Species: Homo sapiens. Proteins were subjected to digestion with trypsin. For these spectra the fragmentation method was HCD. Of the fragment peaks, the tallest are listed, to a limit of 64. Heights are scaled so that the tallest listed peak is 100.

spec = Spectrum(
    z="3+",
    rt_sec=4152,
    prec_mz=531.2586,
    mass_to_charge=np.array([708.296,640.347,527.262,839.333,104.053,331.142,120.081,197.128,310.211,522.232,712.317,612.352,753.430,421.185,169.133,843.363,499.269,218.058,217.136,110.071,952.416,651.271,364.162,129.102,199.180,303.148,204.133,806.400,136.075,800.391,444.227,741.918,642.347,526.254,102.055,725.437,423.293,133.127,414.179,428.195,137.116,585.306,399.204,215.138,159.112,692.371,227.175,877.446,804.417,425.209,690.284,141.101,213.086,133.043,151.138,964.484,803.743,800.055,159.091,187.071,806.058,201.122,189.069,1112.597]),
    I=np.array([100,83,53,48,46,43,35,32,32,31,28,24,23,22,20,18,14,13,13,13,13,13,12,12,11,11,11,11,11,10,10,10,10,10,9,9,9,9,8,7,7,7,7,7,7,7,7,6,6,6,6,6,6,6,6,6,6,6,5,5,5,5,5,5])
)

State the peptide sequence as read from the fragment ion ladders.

In neutral form, the 3+ precursor at m/z 531.2586 has a mass of 1590.754 Da.

y series, read from the C-terminus, beginning at water plus a proton (19.018):
y2 204.133: +185.115 = possibly G + K
y3 364.162: +160.029 = C(+57.02)
y4 421.185: +57.023 = G
y5 522.232: +101.047 = T
y6 651.271: +129.039 = E
y7 708.296: +57.025 = G
y8 839.333: +131.037 = M
y9 952.416: +113.083 = L/I
MH+ exceeds the last y ion by 639.35, corresponding to an unresolved gap

b series, N-terminal residue first, counted from a proton (1.007):
b2 218.058: +217.051 = possibly C(+57.02) + G
b3 331.142: +113.084 = L/I
b4 428.195: +97.053 = P
b5 527.262: +99.067 = V
b6 640.347: +113.085 = L/I
b7 753.430: +113.083 = L/I

Putting the steps together: {217.051}LPVLLMGETGC[+57.0215]{185.115}. This is not a full sequence. L is written for L/I.

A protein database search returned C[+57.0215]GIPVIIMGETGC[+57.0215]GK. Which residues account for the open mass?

Gap 217.051 -> C[+57.0215]G (217.052)
Gap 185.115 -> GK (185.116)
Calculated mass 1590.757 Da; observed 1590.754 Da.

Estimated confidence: secure
Annotated peaks: 102.055 immonium E, 104.053 immonium M, 129.102 y1-H2O, 133.043 a1, 169.133 PV-CO internal, 187.071 GE internal, 189.069 MG internal, 197.128 PV internal, 199.180 II-CO internal, 204.133 y2, 218.058 b2, 227.175 II internal, 303.148 a3, 310.211 IPV internal, 331.142 b3, 364.162 y3, 421.185 y4, 423.293 IPVI internal, 428.195 b4, 499.269 a5, 522.232 y5, 527.262 b5, 612.352 a6, 640.347 b6, 651.271 y6, 690.284 y7-H2O, 708.296 y7, 725.437 a7, 753.430 b7, 839.333 y8, 952.416 y9